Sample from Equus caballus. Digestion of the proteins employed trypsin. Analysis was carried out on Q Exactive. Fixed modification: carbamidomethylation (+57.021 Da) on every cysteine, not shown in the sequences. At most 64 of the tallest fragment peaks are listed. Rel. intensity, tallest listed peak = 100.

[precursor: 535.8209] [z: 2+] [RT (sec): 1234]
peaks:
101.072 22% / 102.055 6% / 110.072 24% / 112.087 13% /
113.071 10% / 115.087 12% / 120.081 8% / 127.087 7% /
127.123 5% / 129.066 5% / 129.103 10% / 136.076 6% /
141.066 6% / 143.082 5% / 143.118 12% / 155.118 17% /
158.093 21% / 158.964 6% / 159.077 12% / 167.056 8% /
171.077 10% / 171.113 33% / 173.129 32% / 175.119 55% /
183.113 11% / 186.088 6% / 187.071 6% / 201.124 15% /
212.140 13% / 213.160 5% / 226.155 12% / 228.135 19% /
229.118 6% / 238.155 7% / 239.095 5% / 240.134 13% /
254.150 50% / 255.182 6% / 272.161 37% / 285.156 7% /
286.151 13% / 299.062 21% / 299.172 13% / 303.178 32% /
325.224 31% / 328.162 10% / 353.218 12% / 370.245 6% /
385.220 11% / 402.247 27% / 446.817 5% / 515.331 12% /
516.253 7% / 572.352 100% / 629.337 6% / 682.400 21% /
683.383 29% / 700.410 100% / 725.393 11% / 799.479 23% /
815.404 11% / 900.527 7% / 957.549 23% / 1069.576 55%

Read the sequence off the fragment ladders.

The precursor at m/z 535.8209 with charge 2+ has a neutral mass of 1069.627 Da.

y ions: C-terminus first, starting mass water plus a proton (19.018):
y1 175.119: +156.101 = R
y ion 303.178: +128.059 = a gap that could be Q, or A + G
y ion 402.247: +99.069 = V
y ion 515.331: +113.084 = L/I
y ion 572.352: +57.021 = G
y ion 700.410: +128.058 = Q
y ion 799.479: +99.069 = V
y ion 900.527: +101.048 = T
y ion 957.549: +57.022 = G
Spacing between the final y ion and MH+: 113.09 = L/I

Reading the b ions from the N-terminus, with a proton (1.007) as the start:
b2 171.113: +170.106 = a gap that could be A + V, or G + L/I
b3 272.161: +101.048 = T

Result: LGTVQGLV(128.059 Da)R, incomplete where a mass is shown. Each L may be isoleucine.

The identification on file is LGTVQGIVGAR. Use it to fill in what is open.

128.059 Da is GA, whose residues add up to 128.059.
Peptide mass: 1069.624 Da (calculated).

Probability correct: 99%
Peak labels: y1 = 175.119, y3 = 303.178, y4 = 402.247, y5 = 515.331, y6 = 572.352, y7 = 700.410, y8 = 799.479, y9 = 900.527, y10 = 957.549, b2 = 171.113, b3 = 272.161, y1-NH3 = 158.093, y3-NH3 = 286.151, y4-NH3 = 385.220, y7-NH3 = 683.383, b3-H2O = 254.150, b4-H2O = 353.218, a2 = 143.118, internal-GA = 129.066, internal-GT-H2O = 141.066, internal-GT = 159.077, internal-TV-CO = 173.129, internal-TV-H2O = 183.113, internal-QG = 186.088, internal-TV = 201.124, internal-IV = 213.160, internal-VQ = 228.135, internal-VQG = 285.156, internal-QGI = 299.172, Q immonium = 101.072, R-NH3 immonium = 112.087